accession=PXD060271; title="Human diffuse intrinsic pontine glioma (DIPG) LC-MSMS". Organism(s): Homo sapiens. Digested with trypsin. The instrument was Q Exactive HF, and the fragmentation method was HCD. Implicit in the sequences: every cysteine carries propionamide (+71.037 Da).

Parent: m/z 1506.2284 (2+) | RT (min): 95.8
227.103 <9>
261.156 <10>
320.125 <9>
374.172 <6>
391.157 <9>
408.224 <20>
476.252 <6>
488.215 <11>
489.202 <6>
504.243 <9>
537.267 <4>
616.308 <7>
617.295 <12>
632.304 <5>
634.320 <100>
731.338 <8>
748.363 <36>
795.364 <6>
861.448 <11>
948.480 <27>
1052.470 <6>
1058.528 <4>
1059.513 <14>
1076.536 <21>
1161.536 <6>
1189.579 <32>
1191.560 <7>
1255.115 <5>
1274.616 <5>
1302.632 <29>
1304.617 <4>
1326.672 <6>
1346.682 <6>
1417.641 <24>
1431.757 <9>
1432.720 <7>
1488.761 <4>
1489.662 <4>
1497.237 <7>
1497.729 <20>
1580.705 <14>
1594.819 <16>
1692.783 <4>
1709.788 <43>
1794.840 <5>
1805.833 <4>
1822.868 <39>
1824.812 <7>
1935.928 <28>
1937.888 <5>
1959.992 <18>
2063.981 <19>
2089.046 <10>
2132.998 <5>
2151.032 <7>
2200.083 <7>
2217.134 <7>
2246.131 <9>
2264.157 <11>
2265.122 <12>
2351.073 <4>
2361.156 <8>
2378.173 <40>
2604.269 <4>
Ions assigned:
634.320  y5
2378.173  b20
748.363  y6
1189.579  b20++
1302.632  b11
1935.928  b16
948.480  y8
1417.641  b12
1076.536  y9
408.224  y3
1497.729  prec-NH3++
2063.981  b17
1959.992  y16
1594.819  y13
1059.513  y9-NH3
1580.705  b13
617.295  y5-NH3
861.448  y7
488.215  internal NPEF
261.156  y2
2089.046  y17
1431.757  y12
227.103  internal PE
504.243  b5
391.157  b4
320.125  b3
731.338  y6-NH3
1497.237  prec-H2O++
616.308  y5-H2O
2151.032  b18
2200.083  y18-NH3
795.364  b7
374.172  internal PEF
1052.470  b9
1346.682  y22++
476.252  a5
1274.616  a11
632.304  b6
2132.998  b18-H2O
2604.269  b22
1058.528  y9-H2O
537.267  y4
1805.833  b15-NH3
Proposed peptide: GFDALQYQEHLDYEIIQSLNPEFNK
Confidence: 99%
Next best: none
Precursor mass error: +2.4 ppm | Explained intensity: 76% | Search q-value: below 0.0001 | From protein: RNA cytidine acetyltransferase (NAT10, Q9H0A0) | Organism: Homo sapiens | Observed mass: 3010.442 Da | Residues the ladder does not order: G1-D3, H10-L11, E14-I16, N24-K25